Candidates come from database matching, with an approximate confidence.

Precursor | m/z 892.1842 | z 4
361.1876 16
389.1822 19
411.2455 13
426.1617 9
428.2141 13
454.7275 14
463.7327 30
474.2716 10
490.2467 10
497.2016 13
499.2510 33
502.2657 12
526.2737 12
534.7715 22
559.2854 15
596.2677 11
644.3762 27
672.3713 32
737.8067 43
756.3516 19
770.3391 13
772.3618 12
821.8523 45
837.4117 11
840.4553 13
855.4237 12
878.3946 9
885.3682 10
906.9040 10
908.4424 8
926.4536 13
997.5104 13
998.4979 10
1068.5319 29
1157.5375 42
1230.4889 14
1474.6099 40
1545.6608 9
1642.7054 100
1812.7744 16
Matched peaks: y3 +VHR (411.2455), y4 +D (526.2737), y6 +ED (770.3391), y7 +D (885.3682), y10 +SEE (1230.4889), y12 +PF (1474.6099), y12 2+ (737.8067), y13 +A (1545.6608), y14 +P (1642.7054), y14 2+ (821.8523), y15 2+ +L (878.3946), y16 2+ +G (906.9040), y21 2+ (1157.5375), b9 (756.3516), b10 +V (855.4237), b11 +A (926.4536), b13 +AA (1068.5319), b5-H2O (426.1617), b6-H2O (497.2016), b7-H2O (596.2677), b10-H2O (837.4117), b11-H2O (908.4424), int(PSGF) (389.1822), int(PSGFL) (502.2657), int(PSGFLG) (559.2854)
Match: EAGEGAVAAVAAALAPSGFLGLPAPFSEEDEDDVHR (0.90)
PTMs: none
Chemical formula: C156H237N41O55
Precursor error: +1.9 ppm
Cleavages seen: 15 of 35
Protein match: Transcription factor E4F1 (E4F1, Q66K89)
Position in protein: 24-59
Species: Homo sapiens
Observed mass: 3564.708 Da

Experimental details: Taxon: Homo sapiens. The peptides result from digestion with trypsin. Fragmented by HCD.